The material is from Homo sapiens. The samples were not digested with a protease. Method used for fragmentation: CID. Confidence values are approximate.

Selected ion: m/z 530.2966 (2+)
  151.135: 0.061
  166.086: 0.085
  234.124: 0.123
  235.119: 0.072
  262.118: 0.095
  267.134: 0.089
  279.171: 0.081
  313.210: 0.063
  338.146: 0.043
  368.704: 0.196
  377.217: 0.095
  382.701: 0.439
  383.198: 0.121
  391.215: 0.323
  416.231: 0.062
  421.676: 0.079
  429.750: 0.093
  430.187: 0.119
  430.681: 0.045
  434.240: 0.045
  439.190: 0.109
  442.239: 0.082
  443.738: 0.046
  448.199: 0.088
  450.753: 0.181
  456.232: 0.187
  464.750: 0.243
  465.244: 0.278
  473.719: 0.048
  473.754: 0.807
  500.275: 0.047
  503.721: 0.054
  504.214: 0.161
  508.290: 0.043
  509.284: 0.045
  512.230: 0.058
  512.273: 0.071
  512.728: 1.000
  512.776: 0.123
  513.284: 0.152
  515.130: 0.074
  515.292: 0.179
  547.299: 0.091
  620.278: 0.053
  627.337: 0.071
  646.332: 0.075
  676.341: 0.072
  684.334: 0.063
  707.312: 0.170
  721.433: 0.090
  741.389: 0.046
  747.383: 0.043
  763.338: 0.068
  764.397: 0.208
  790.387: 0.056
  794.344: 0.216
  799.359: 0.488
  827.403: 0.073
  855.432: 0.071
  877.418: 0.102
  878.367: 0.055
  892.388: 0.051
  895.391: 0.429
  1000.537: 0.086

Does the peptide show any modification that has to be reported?
The answer is no.

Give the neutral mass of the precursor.
The neutral mass is 1058.579 Da, from (m/z − 1.00728) × 2.

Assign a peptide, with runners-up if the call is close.
RRFSPHFL (99%)

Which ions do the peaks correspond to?
  279.171 y2
  416.231 y3
  513.284 y4
  747.383 y6
  313.210 b2
  391.215 b6(2+)
  464.750 b7(2+)
  627.337 b5-NH3
  764.397 b6-NH3
  382.701 b6-NH3(2+)
  456.232 b7-NH3(2+)
Probable second peptide in the scan: NFDRSSSTF/2 at m/z 530.74, with y1 166.086, b2 262.118, y2 267.134, b5 620.278, y6 684.334, b6 707.312, b7 794.344, y7 799.359, b8 895.391